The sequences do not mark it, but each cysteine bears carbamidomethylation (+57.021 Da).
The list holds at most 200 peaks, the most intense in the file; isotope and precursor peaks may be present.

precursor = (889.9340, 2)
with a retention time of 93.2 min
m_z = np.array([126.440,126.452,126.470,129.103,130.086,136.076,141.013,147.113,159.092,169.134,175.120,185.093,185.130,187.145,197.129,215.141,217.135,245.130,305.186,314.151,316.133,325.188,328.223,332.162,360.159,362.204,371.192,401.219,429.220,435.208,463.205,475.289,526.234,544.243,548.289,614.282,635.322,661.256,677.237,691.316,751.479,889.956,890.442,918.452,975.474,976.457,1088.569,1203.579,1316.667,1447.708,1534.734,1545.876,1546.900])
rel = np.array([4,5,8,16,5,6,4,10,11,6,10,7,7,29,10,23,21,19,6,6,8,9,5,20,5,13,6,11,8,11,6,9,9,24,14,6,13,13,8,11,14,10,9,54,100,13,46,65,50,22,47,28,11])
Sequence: FPSMLDLGPWCLGSAK, secure, 99%
PTMs: only the fixed ones
Formula: C81H123N19O22S2
Monoisotopic mass: 1777.8531 Da
Precursor mass error: +0.2 ppm
Explained intensity: 69%
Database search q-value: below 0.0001
From protein: ubiquitinyl hydrolase 1 (SMACR_07033, A0A8S8ZZY9)
Residues: 373-388
Protein's organism: Sordaria macrospora
Precursor neutral mass: 1777.853 Da
Explained peaks: y_1 147.11 | y_3 305.19 | y_4 362.20 | y_5 475.29 | y_6 635.32 | y_8 918.45 | y_9 975.47 | y_10 1088.57 | y_11 1203.58 | y_12 1316.67 | y_13 1447.71 | y_14 1534.73 | b_2 245.13 | b_3 332.16 | b_4 463.21 | b_6 691.32 | y_1-H2O 129.10 | y_1-NH3 130.09 | b_3-H2O 314.15 | a_2 217.14 | a_4 435.21 | internal PS 185.09 | internal PSM 316.13 | internal MLD 360.16 | internal PSML 429.22 | internal PSMLD 544.24 | internal PWCLG 614.28 | Imm-W 159.09

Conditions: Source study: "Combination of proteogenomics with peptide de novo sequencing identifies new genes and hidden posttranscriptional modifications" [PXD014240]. In terms of species, the sample is from Sordaria macrospora. Recorded for this sample: strain: R19027 (wild type); genotype: wild type; genome: PRJNA391581; material: mycelium; time: 7 days; medium: BMM liquid medium; method: trypsin digestion, pH 8. The digest was prepared with trypsin.